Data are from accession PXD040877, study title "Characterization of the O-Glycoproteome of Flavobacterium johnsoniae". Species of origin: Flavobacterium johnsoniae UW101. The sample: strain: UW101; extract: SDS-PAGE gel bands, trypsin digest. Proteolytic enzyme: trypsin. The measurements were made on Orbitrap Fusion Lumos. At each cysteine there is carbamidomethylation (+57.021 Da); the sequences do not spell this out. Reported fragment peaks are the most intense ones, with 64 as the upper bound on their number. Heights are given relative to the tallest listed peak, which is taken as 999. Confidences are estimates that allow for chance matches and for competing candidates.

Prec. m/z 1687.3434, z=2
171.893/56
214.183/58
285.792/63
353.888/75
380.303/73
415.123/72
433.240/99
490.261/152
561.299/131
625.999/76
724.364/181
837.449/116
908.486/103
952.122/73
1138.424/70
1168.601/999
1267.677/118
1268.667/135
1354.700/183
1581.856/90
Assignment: TEIDPTGGSNFTISGTSQLLSVPYALYAGSAQK (0.90)
Chemical formula: C149H233N37O52
Monoisotopic mass: 3372.6725 Da
Error: -0.1 ppm
Share of listed intensity explained: 71%
Source protein: Uncharacterized protein (Fjoh_3420, A5FEC9)
Neutral mass: 3372.672 Da
Annotation:
mz,ion
433.240,y4
490.261,y5
561.299,y6
724.364,y7
837.449,y8
908.486,y9
1168.601,y11
1267.677,y12
1354.700,y13